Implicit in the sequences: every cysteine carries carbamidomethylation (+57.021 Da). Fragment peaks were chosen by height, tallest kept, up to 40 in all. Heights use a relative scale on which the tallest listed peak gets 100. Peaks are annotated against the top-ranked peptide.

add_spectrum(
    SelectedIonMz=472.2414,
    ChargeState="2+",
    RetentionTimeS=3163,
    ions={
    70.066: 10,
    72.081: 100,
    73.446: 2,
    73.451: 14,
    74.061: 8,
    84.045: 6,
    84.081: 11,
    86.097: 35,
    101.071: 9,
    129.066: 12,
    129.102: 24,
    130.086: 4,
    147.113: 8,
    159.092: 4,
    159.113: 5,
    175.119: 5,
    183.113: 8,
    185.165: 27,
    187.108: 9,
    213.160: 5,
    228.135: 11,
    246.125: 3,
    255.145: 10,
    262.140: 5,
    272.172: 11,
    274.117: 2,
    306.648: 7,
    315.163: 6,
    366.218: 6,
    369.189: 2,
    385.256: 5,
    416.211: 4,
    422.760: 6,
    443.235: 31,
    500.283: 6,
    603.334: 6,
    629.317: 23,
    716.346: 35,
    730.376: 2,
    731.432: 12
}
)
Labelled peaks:
* 175.119 = y1 +R
* 272.172 = y2 +P
* 443.235 = y4 +GN
* 629.317 = y5 +W
* 716.346 = y6 +S
* 129.066 = b2 +GA
* 228.135 = b3 +V
* 315.163 = b4 +S
* 255.145 = y2-NH3
* 369.189 = y3-NH3
* 306.648 = y5-NH3 2+
* 101.071 = a2
* 159.113 = int VS-CO
* 187.108 = int VS
* 246.125 = int SW-CO
* 274.117 = int SW
* 70.066 = immonium P
* 72.081 = immonium V
* 159.092 = immonium W
Peptide call: GAVSWGNPR (almost certain, 99%)
Elemental formula: C41H62N14O12 | Mass error: +1.1 ppm | Explained intensity: 59% | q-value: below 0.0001 | From protein: Peptidase S1 domain-containing protein (NEMVEDRAFT_v1g83864, A7RJF4) | Location: 210-218 | Organism: Nematostella vectensis

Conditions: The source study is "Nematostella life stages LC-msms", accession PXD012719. The sample was prepared from Nematostella vectensis. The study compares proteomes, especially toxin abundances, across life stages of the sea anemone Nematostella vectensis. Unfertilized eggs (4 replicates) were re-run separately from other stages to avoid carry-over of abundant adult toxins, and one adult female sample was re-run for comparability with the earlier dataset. The protein sample was treated with trypsin for digestion. Acquisition: HCD on Q Exactive.